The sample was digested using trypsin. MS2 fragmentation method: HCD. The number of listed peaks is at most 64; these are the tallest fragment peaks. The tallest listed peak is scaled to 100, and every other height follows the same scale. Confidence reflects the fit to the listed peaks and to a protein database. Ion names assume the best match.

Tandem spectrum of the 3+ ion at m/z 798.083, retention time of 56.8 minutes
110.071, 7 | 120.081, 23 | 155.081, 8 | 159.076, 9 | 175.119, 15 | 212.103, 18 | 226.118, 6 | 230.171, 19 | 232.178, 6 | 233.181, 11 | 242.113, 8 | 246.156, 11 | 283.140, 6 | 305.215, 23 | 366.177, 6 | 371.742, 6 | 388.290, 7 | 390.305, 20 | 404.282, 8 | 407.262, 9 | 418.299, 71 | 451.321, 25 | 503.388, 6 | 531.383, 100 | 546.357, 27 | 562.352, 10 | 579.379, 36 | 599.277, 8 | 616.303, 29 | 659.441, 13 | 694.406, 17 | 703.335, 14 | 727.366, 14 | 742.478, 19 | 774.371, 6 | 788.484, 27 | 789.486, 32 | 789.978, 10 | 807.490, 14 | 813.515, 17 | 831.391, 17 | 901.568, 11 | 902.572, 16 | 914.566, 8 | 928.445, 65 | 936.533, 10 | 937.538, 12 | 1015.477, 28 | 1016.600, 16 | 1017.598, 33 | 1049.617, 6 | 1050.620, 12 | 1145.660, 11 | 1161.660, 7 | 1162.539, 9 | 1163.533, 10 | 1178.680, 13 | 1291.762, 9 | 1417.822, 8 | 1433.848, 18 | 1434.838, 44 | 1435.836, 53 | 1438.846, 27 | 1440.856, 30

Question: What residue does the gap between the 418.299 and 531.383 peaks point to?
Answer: Here the gap is 113.084, a match for leucine or isoleucine (L/I) with its residue mass of 113.084.

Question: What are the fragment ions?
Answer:
| m/z | ion |
|---|---|
| 175.119 | y1 |
| 246.156 | y2 |
| 616.303 | y6 |
| 703.335 | y7 |
| 774.371 | y8 |
| 831.391 | y9 |
| 928.445 | y10 |
| 1015.477 | y11 |
| 1162.539 | y12 |
| 418.299 | b1 |
| 531.383 | b2 |
| 742.478 | b4 |
| 813.515 | b5 |
| 914.566 | b6 |
| 599.277 | y6-NH3 |
| 390.305 | a1 |
| 503.388 | a2 |
| 226.118 | int. PGA |
| 242.113 | int. SPG |
| 283.140 | int. PNA |
| 120.081 | imm F |
| 305.215 | whole tag |
| 1163.533 | y12 M+1 |

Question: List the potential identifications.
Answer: (+304.21)-LIPNATGTGTFSPGASPGSEAR [99%]
Apparently also in the isolation window: (+304.21)-LQLEIDQK(+304.21) [z=2] - y1 451.321, b2 546.357, y2 579.379, b3 659.441, y3 694.406, b4 788.484, y4 807.490, b5 901.568, y5 936.533, y6 1049.617